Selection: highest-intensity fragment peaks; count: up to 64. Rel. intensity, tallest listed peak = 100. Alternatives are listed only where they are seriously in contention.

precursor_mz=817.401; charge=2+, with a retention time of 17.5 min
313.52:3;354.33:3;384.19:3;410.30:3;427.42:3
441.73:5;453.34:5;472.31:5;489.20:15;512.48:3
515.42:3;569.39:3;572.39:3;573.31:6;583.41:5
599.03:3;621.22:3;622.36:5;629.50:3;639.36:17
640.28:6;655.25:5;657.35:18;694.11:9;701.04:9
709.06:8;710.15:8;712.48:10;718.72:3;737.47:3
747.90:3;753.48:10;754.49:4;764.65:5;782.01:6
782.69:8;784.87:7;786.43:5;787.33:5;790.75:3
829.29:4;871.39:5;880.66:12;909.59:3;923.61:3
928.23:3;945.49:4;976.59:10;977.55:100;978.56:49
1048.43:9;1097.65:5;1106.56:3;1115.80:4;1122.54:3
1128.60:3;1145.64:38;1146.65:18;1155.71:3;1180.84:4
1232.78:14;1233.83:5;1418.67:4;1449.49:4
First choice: SQGESPAPPAEAAQQR(+10.01)
Match confidence: near certain, 99%
Modified residues: a heavy SILAC label on R16; Formula: C60[13C]6H106N18[15N]4O26; Intensity explained: 64%; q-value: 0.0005; Source protein: Methylcytosine dioxygenase TET2 (Tet2, Q4JK59); Measured neutral mass: 1632.787 Da; Residues whose order the peaks leave open: S1-Q2, G3-E4, P9-A10, A13-R16
Fragment matches:
313.52:3 "unknown";354.33:3 "unknown";384.19:3 "b4-H2O";410.30:3 "unknown";427.42:3 "unknown"
441.73:5 "unknown";453.34:5 "unknown";472.31:5 "b5-NH3";489.20:15 "b5";512.48:3 "y4"
515.42:3 "unknown";569.39:3 "b6-NH3";572.39:3 "unknown";573.31:6 "unknown";583.41:5 "y5"
599.03:3 "unknown";621.22:3 "unknown";622.36:5 "unknown";629.50:3 "unknown";639.36:17 "b7-H2O"
640.28:6 "unknown";655.25:5 "unknown";657.35:18 "b7";694.11:9 "unknown";701.04:9 "y14-H2O++"
709.06:8 "unknown";710.15:8 "unknown";712.48:10 "y6";718.72:3 "unknown";737.47:3 "b8-NH3"
747.90:3 "unknown";753.48:10 "unknown";754.49:4 "unknown";764.65:5 "unknown";782.01:6 "unknown"
782.69:8 "unknown";784.87:7 "unknown";786.43:5 "unknown";787.33:5 "unknown";790.75:3 "unknown"
829.29:4 "unknown";871.39:5 "unknown";880.66:12 "y8";909.59:3 "unknown";923.61:3 "unknown"
928.23:3 "unknown";945.49:4 "unknown";976.59:10 "unknown";977.55:100 "y9";978.56:49 "y9 isotope"
1048.43:9 "y10";1097.65:5 "unknown";1106.56:3 "unknown";1115.80:4 "unknown";1122.54:3 "b12"
1128.60:3 "y11-NH3";1145.64:38 "y11";1146.65:18 "y11 isotope";1155.71:3 "unknown";1180.84:4 "unknown"
1232.78:14 "y12";1233.83:5 "y12 isotope";1418.67:4 "y14";1449.49:4 "unknown"

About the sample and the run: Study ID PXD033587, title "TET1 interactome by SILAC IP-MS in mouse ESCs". Sample from Mus musculus. The sample: material: embryonic stem cells; silac mix: empty vector IP (light) vs Tet1 FLAG IP (heavy). The sample was digested using trypsin. Mass spectrometer: LTQ Orbitrap Velos. Fragmentation method: CID. Fragment tolerance: 0.5 m/z.